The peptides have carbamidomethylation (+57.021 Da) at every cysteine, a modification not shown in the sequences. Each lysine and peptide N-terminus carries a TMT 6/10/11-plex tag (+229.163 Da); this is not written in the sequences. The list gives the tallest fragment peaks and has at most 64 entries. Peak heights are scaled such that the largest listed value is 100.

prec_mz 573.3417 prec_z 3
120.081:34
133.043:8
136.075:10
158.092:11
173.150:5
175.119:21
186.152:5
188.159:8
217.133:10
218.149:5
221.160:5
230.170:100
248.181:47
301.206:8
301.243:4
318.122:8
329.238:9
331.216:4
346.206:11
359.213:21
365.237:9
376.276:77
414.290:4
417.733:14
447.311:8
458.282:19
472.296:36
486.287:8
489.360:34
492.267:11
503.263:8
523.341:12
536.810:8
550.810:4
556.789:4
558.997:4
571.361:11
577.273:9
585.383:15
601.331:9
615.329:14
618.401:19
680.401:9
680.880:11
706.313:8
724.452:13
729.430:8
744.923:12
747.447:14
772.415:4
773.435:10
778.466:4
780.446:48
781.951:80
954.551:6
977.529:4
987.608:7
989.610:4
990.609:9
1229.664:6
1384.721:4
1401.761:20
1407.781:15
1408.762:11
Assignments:
tag ion: 230.17
y1: 376.28
b2: 472.30
y2: 489.36
b1: 359.21
y3: 618.40
b3: 585.38
b8^2: 615.33
y4: 747.45
b4-NH3: 724.45
y9^2: 680.40
y4-H2O: 729.43
b6^2: 486.29
b6-NH3: 954.55
b8: 1229.66
b7^2: 550.81
a1: 331.22
y6: 977.53
Possible identities:
1. ELLRTQ(+0.98)EELK (prob. 98%)
Chemical formula: C70[13C]8H134N16[15N]2O24
Theoretical neutral mass: 1717.0027 Da
Precursor mass error: +0.3 ppm
Intensity explained: 40%
Species: Homo sapiens

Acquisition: Sample species: Homo sapiens. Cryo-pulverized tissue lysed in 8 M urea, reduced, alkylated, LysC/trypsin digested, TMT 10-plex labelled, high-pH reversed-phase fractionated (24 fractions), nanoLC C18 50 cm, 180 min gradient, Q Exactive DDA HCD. Sample details: material: lung tissue; clinical group: never-smoker lung adenocarcinoma without EGFR or ALK alteration; extract: tryptic peptides, high-pH reversed-phase fraction, global proteome; fraction: 7. The proteins had been digested by trypsin. How were the spectra acquired? On Q Exactive, using HCD.